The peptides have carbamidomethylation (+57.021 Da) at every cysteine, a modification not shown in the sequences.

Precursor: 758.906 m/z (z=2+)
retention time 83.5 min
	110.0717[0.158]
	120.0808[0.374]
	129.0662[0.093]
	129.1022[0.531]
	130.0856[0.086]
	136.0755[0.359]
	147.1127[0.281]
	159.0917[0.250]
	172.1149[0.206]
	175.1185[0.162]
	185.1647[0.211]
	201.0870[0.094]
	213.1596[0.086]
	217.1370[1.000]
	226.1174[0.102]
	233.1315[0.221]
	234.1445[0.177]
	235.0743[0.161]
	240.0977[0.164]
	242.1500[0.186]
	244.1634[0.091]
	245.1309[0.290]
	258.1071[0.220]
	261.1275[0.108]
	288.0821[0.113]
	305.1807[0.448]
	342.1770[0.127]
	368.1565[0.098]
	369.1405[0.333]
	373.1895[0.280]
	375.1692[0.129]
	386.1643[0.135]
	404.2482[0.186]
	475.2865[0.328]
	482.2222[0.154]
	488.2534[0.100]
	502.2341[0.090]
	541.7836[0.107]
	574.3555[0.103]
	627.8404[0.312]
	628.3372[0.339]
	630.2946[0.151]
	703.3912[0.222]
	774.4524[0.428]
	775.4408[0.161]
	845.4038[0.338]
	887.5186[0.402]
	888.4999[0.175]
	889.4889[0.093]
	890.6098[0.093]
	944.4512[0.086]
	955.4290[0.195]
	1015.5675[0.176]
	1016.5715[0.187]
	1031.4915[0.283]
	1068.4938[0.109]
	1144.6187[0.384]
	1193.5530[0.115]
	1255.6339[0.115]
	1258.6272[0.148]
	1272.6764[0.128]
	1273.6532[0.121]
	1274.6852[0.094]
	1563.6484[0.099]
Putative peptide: MIQEQLAEVAVSAK
How sure: near certain, 99%
Formula: C65H113N17O22S; Share of listed intensity explained: 51%; Source protein: Collagen alpha-2(IX) chain (Col9a2, Q07643); Observed mass: 1515.797 Da
Fragment annotation:
	110.0717[0.158] (unknown)
	120.0808[0.374] (unknown)
	129.0662[0.093] (unknown)
	129.1022[0.531] (y(1)-H2O)
	130.0856[0.086] (y(1)-NH3)
	136.0755[0.359] (unknown)
	147.1127[0.281] (y(1))
	159.0917[0.250] (unknown)
	172.1149[0.206] (unknown)
	175.1185[0.162] (unknown)
	185.1647[0.211] (unknown)
	201.0870[0.094] (int. AE)
	213.1596[0.086] (unknown)
	217.1370[1.000] (a(2))
	226.1174[0.102] (unknown)
	233.1315[0.221] (unknown)
	234.1445[0.177] (unknown)
	235.0743[0.161] (unknown)
	240.0977[0.164] (int. QE-H2O)
	242.1500[0.186] (int. IQ)
	244.1634[0.091] (unknown)
	245.1309[0.290] (b(2))
	258.1071[0.220] (int. QE)
	261.1275[0.108] (unknown)
	288.0821[0.113] (unknown)
	305.1807[0.448] (y(3))
	342.1770[0.127] (unknown)
	368.1565[0.098] (int. QEQ-H2O)
	369.1405[0.333] (unknown)
	373.1895[0.280] (b(3))
	375.1692[0.129] (unknown)
	386.1643[0.135] (int. QEQ)
	404.2482[0.186] (y(4))
	475.2865[0.328] (y(5))
	482.2222[0.154] (unknown)
	488.2534[0.100] (unknown)
	502.2341[0.090] (b(4))
	541.7836[0.107] (unknown)
	574.3555[0.103] (y(6))
	627.8404[0.312] (y(12)-H2O^2)
	628.3372[0.339] (y(12)-H2O^2 13C)
	630.2946[0.151] (b(5))
	703.3912[0.222] (y(7))
	774.4524[0.428] (unknown)
	775.4408[0.161] (unknown)
	845.4038[0.338] (unknown)
	887.5186[0.402] (y(9))
	888.4999[0.175] (unknown)
	889.4889[0.093] (unknown)
	890.6098[0.093] (unknown)
	944.4512[0.086] (unknown)
	955.4290[0.195] (unknown)
	1015.5675[0.176] (y(10))
	1016.5715[0.187] (y(10) 13C)
	1031.4915[0.283] (unknown)
	1068.4938[0.109] (unknown)
	1144.6187[0.384] (y(11))
	1193.5530[0.115] (unknown)
	1255.6339[0.115] (unknown)
	1258.6272[0.148] (unknown)
	1272.6764[0.128] (y(12))
	1273.6532[0.121] (unknown)
	1274.6852[0.094] (unknown)
	1563.6484[0.099] (unknown)

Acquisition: The sample is from Mus musculus. The sample: material: retina; genotype: Pde6b rd10 homozygous; health: retinitis pigmentosa model; time: postnatal day 38; setting: dark rearing to postnatal day 28, then cyclic light rearing for 9 days; sex: male. The digesting enzyme was trypsin. Setup: Q Exactive, HCD.